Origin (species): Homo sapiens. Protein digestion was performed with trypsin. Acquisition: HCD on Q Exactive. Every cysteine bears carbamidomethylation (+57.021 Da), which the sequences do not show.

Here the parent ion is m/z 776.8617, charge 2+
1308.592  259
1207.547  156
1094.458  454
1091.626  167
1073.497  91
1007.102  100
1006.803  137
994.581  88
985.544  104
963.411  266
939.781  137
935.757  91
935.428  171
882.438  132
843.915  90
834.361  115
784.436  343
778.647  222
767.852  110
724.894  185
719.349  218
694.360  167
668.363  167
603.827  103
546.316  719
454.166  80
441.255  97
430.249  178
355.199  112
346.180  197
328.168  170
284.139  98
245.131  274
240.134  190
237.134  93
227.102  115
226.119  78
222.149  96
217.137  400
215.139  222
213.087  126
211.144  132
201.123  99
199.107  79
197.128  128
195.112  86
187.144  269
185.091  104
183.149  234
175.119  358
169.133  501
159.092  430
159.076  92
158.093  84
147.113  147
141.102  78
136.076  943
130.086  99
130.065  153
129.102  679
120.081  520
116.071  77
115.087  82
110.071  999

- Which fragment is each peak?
  175.12 = y1 | 963.41 = y7 | 1094.46 = y8 | 1207.55 = y9 | 1308.59 = y10 | 245.13 = b2 | 346.18 = b3 | 719.35 = b6 | 834.36 = b7 | 158.09 = y1-NH3 | 328.17 = b3-H2O | 441.26 = b4-H2O | 217.14 = a2 | 767.85 = precursor-H2O(2+) | 120.08 = immonium F | 136.08 = immonium Y

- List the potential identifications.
  1. LMTIMEDYFAYR (confidence 99%)

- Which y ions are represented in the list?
  y1, y7, y8, y9 and y10.

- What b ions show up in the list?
  b2, b3, b6 and b7.